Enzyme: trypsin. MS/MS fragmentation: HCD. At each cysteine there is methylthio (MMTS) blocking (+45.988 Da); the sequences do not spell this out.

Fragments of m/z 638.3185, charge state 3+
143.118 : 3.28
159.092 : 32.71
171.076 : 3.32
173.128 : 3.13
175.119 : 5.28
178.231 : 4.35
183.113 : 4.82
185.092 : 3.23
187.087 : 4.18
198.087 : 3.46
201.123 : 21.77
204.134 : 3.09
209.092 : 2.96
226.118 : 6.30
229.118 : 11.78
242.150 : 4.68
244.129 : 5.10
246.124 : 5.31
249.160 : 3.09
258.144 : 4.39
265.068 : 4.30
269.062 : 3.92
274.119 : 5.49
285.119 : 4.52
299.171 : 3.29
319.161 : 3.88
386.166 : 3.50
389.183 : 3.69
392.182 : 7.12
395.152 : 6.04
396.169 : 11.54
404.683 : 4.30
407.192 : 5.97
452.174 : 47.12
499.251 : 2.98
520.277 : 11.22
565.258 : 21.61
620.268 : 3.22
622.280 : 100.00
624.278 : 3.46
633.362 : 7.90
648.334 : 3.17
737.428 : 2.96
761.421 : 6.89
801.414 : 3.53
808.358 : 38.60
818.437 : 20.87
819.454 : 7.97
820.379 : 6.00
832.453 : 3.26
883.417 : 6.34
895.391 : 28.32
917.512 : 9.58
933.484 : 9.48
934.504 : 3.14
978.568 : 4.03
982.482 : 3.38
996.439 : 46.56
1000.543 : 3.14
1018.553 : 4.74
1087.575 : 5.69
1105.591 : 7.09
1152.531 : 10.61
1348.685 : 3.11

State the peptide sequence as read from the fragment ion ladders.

Charge 3+ and m/z 638.3185 put the neutral mass of the precursor at 1911.934 Da.

Reading from the C-terminal end, the y series starts at water plus a proton (19.018):
y1 175.119: +156.101 = R
y3 395.152: +220.033 = a gap that fits A + C(+45.99) (order open)
y4 452.174: +57.022 = G
y5 565.258: +113.084 = L/I
y6 622.280: +57.022 = G
y7 808.358: +186.078 = W
y8 895.391: +87.033 = S
y9 996.439: +101.048 = T
y(n) 1152.531: +156.092 = a gap that fits R, or G + V (order open)
Remaining mass between the last y ion and MH+: 760.41 = a stretch of undetermined residues

In the b series, reading runs from the N-terminus and begins at a proton (1.007):
b2 244.129: +243.122 = a gap that fits D + K, or R + S (order open)
b3 407.192: +163.063 = Y
b4 520.277: +113.085 = L/I
b5 633.362: +113.085 = L/I
b6 761.421: +128.059 = Q
b7 818.437: +57.016 = G
b8 917.512: +99.075 = V
b9 1018.553: +101.041 = T
b10 1105.591: +87.038 = S
b12 1348.685: +243.094 = a gap that fits D + Q, or E + N, or G + W (order open)

The steps fix [243.122 Da]YLLQGVTSWGLG[220.033 Da]R, where a mass stands for residues that they leave open. Leu and Ile weigh the same, so both are written L.

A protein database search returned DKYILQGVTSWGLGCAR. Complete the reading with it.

The gap of 243.122 is DK, calculated 243.122.
The gap of 220.033 is C(mmts)A, calculated 220.034.
Its calculated mass is 1911.934 Da, and the precursor gives 1911.934.

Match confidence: very strong
Marked peaks:
- 622.280: y6
- 452.174: y4
- 996.439: y9
- 808.358: y7
- 159.092: imm W
- 895.391: y8
- 201.123: int(VT)
- 565.258: y5
- 818.437: b7
- 396.169: y7-NH3++
- 520.277: b4
- 1152.531: y11
- 917.512: b8
- 633.362: b5
- 1105.591: b10
- 761.421: b6
- 226.118: b2-H2O
- 395.152: y3
- 407.192: b3
- 1087.575: b10-H2O
- 274.119: int(SW)
- 246.124: int(SW-CO)
- 175.119: y1
- 244.129: b2
- 183.113: int(VT-H2O)
- 1018.553: b9
- 242.150: int(LQ)
- 258.144: int(GVT)
- 404.683: y7++
- 389.183: b3-H2O
- 801.414: b7-NH3
- 299.171: int(LQG)
- 1000.543: b9-H2O
- 173.128: int(VT-CO)
- 1348.685: b12